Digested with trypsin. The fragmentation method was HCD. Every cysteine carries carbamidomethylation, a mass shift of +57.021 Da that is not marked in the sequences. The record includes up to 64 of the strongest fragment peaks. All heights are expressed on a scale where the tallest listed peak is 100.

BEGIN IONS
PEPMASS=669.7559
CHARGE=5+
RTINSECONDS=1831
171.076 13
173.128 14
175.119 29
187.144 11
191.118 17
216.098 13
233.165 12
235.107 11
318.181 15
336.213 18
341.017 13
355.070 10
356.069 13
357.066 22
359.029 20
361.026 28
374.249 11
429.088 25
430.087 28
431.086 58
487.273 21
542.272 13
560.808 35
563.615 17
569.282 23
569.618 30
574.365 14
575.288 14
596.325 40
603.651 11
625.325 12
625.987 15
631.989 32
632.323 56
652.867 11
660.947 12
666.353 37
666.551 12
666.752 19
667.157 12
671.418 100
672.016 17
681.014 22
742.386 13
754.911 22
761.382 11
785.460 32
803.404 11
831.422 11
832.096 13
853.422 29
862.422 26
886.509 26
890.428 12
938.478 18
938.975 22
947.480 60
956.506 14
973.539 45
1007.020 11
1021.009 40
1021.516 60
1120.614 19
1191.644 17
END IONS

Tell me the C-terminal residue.
Arginine, i.e. R.

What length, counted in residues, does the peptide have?
31 residues.

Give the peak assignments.
175.119: y(1)
374.249: y(3)
574.365: y(5)
671.418: y(6)
336.213: y(6)++
785.460: y(7)
886.509: y(8)
973.539: y(9)
487.273: y(9)++
1120.614: y(10)
560.808: y(10)++
1191.644: y(11)
596.325: y(11)++
652.867: y(12)++
754.911: y(14)++
625.325: b(11)++
761.382: b(14)++
862.422: b(16)++
575.288: b(16)+++
947.480: b(18)++
631.989: b(18)+++
1021.009: b(19)++
681.014: b(19)+++
742.386: b(21)+++
938.478: b(8)-H2O
853.422: b(16)-H2O++
938.975: b(18)-NH3++
666.353: parent-NH3^5
216.098: SQ internal
235.107: FS internal
318.181: IGF internal
542.272: QLHY internal
632.323: b(18)+++ isotope
666.551: parent-NH3^5 isotope
666.752: parent-NH3^5 2nd isotope
1021.516: b(19)++ isotope

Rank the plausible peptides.
#1 TGQKQLHYVGHSQGTTIGFIAFSTNPSLAKR: almost certain

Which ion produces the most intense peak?
Peak at m/z 671.418, assigned y(6): the last 6 residues (PSLAKR), charge 1+.

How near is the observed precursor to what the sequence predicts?
By calculation the m/z is 669.7558, which means an error of +0.2 ppm.

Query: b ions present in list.
b11, b14, b16, b18, b19 and b21.

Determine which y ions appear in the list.
y1, y3, y5, y6, y7, y8, y9, y10, y11, y12 and y14.